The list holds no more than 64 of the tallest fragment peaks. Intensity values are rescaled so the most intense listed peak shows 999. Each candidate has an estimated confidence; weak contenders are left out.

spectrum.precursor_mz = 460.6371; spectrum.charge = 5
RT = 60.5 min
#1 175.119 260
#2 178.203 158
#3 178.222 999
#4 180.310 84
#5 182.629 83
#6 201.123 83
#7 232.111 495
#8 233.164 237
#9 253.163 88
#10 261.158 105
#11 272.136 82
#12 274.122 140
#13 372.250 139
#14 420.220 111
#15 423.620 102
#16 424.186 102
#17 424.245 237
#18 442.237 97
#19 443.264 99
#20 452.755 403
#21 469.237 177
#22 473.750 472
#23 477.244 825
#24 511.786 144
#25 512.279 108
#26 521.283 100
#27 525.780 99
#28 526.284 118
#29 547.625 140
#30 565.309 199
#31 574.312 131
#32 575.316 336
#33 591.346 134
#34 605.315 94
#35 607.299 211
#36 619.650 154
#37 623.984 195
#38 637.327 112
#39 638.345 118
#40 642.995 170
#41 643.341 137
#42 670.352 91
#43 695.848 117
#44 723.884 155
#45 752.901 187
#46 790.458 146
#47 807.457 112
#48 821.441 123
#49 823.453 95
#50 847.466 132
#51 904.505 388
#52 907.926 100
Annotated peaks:
175.119 y1
565.309 y5
807.457 y6
904.505 y7
452.755 y7 2+
521.283 y8 2+
695.848 y10 2+
547.625 y12 3+
642.995 y15 3+
274.122 b2
Proposed peptide: IC(cam)VANTHLYWHPK(gg)GGYIR - 99%
Modifications: carbamidomethylation on C2 and a diglycine remnant of ubiquitin on K13 | Elemental formula: C105H155N31O26S | Precursor error: +0.5 ppm | Share of listed intensity explained: 20% | Bonds covered: 9 of 17 | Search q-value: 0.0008 | Source protein: 2',5'-phosphodiesterase 12 (PDE12, Q6L8Q7) | Protein's organism: Homo sapiens | Order not shown by the fragments: I1-C2, A4-T6, H7-L8, Y9-W10, G14-I17

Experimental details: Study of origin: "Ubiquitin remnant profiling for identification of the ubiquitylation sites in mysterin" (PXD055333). Species sampled: Homo sapiens. Sample conditions: strain: HEK293T; material: cells; genotype: mysterin RING finger mutant (H4014N) overexpression; extract: K-ε-GG ubiquitin remnant peptide enrichment. Peptides were produced with trypsin as the protease. Mass spectrometer Orbitrap Fusion Lumos, fragmentation HCD.